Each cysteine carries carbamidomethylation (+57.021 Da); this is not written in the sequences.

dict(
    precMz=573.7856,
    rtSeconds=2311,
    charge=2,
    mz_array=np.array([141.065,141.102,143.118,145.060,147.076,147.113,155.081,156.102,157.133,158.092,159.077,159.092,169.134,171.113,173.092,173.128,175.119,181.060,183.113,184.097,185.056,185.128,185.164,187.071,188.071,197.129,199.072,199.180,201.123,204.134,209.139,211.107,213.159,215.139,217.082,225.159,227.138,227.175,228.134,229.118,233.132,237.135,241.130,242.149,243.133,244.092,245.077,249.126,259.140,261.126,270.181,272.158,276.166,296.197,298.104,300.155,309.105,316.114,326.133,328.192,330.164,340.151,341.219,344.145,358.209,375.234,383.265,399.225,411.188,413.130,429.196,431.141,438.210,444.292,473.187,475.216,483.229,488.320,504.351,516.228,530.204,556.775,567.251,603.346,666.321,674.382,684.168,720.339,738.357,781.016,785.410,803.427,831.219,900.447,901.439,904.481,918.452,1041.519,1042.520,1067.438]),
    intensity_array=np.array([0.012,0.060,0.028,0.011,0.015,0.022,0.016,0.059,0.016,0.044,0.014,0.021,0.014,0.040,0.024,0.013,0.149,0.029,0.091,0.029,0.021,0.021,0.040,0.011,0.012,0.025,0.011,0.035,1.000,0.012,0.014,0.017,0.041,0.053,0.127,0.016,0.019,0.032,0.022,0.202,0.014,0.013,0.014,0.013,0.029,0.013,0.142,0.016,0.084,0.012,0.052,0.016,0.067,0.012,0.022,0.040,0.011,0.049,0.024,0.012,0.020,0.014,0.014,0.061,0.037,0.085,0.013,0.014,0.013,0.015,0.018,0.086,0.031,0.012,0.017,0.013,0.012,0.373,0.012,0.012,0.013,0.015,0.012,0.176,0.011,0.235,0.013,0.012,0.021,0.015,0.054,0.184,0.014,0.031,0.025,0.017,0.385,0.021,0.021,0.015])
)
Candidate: DLDEADIVTR - 99%
Mods: none; Molecular formula: C47H79N13O20; Monoisotopic mass: 1145.5564 Da; Mass error: +0.2 ppm; Intensity explained: 73%; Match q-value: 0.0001; Protein: Coactosin (MMYC01_203340, A0A175W9Q2); Precursor neutral mass: 1145.557 Da; Order taken from the database: D1-L2
Explained peaks: y(1)-NH3 158.092, internal AD-CO 159.077, y(1) 175.119, internal IV-CO 185.164, internal AD 187.071, a(2) 201.123, b(2)-H2O 211.107, internal IV 213.159, internal DE-CO 217.082, b(2) 229.118, internal DE 245.077, y(2)-NH3 259.140, y(2) 276.166, internal DEA-H2O 298.104, internal ADI 300.155, internal DEA 316.114, b(3)-H2O 326.133, b(3) 344.145, y(3)-NH3 358.209, y(3) 375.234, internal ADIV 399.225, internal LDEA 429.196, internal DEAD 431.141, b(4) 473.187, y(4) 488.320, y(5) 603.346, y(6) 674.382, y(7)-H2O 785.410, y(7) 803.427, y(8)-H2O 900.447, y(8) 918.452

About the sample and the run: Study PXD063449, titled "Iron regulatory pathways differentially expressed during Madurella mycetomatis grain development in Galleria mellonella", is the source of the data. The origin of the sample is Madurella mycetomatis. Sample conditions: strain: MM55; material: mycelia; treatment: iron limitation; time: 7 days; medium: iron-deplete yeast nitrogen base with glucose and glutamine, pH 6.5; extract: SDS lysate, FASP tryptic digest. The protease used was trypsin. Data were collected with HCD fragmentation on Q Exactive.